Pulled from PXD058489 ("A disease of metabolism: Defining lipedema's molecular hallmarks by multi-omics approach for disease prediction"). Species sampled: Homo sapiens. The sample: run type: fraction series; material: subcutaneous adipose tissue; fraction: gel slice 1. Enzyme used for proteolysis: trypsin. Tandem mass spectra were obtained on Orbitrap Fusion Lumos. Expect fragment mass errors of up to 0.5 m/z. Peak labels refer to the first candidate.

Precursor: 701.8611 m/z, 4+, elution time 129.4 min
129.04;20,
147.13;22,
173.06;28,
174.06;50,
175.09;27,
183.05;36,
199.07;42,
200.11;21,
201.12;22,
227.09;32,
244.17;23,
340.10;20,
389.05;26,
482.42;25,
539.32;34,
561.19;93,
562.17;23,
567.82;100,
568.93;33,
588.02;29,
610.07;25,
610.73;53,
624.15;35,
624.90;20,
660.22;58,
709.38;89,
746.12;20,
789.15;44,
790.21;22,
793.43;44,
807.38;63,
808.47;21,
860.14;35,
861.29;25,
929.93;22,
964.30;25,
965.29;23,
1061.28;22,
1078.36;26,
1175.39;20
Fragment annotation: y1 = 147.13, y2 = 244.17, y6 = 610.07, y11 = 1078.36, y15²⁺ = 807.38, y17²⁺ = 929.93, b7 = 746.12, b10²⁺ = 539.32, b12²⁺ = 660.22, y1-H2O = 129.04, y11-NH3 = 1061.28, y18-H2O²⁺ = 964.30, a2 = 183.05
Ranked matches:
1. IPVHQNGLSMNQM(+15.99)LM(+15.99)GLSPNVLPGPK: more likely than not, 70%
2. IPVHQNGLSM(+15.99)NQMLM(+15.99)GLSPNVLPGPK: less likely, 10%
3. IPVHQNGLSM(+15.99)NQM(+15.99)LMGLSPNVLPGPK: less likely, 5%
The doubt is over which residue is modified.
Protein: Dachshund homolog 1 (DACH1, Q9UI36)
Organism: Homo sapiens
Observed mass: 2803.415 Da